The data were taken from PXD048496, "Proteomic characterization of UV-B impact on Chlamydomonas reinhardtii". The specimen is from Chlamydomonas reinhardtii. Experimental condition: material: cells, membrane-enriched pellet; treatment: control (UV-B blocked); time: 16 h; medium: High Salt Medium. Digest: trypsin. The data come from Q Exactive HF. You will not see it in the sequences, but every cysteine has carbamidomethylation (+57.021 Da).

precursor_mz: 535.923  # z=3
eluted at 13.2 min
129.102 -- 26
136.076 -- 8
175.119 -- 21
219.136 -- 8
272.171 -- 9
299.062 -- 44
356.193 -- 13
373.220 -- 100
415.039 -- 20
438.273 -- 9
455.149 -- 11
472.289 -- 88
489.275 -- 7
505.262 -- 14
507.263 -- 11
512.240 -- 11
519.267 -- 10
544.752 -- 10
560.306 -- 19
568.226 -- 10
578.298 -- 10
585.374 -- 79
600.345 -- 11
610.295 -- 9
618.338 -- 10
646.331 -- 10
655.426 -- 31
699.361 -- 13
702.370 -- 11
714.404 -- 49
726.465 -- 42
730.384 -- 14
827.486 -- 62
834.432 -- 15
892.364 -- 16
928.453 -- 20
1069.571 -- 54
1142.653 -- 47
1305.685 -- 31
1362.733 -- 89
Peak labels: 175.119 y1+; 373.220 y3+; 472.289 y4+; 585.374 y5+; 356.193 y3-NH3+
Putative peptide: SDM(+15.99)KNDANELVPTR
Estimated confidence: very likely
Mods: oxidation on M3; Matched intensity: 28%; Backbone bonds with an ion: 4 of 13; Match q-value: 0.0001